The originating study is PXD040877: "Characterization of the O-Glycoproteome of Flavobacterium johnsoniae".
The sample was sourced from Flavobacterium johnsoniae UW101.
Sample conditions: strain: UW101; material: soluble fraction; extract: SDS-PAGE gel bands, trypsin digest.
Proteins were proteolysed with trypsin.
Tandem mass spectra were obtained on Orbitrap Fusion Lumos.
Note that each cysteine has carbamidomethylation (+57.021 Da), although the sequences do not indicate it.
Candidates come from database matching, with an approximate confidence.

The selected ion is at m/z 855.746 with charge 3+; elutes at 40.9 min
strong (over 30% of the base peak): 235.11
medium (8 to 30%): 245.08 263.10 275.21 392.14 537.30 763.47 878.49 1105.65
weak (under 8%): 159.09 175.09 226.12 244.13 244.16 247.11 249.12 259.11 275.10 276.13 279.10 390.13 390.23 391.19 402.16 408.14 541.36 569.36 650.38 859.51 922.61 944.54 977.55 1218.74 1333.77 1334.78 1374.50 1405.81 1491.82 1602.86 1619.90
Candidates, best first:
  DFEYDEFQSADIKVDLIFDKK: 0.99
PTMs: none
Backbone bonds with an ion: 14 of 20
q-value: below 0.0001
Protein's organism: Flavobacterium johnsoniae
Observed mass: 2564.216 Da
Peak labels: 275.21 is y2 +KK, 390.23 is y3 +D, 537.30 is y4 +F, 650.38 is y5 +I, 763.47 is y6 +L, 878.49 is y7 +D, 977.55 is y8 +V, 1105.65 is y9 +K, 1218.74 is y10 +I, 1333.77 is y11 +D, 1491.82 is y13 +SA, 1619.90 is y14 +Q, 263.10 is b2 +DF, 392.14 is b3 +E, 1602.86 is y14-NH3, 235.11 is a2, 244.13 is internal DK, 245.08 is internal DE, 276.13 is internal FQ, 279.10 is internal YD, 390.13 is internal EYD-H2O, 391.19 is internal FDK, 402.16 is internal QSAD, 408.14 is internal EYD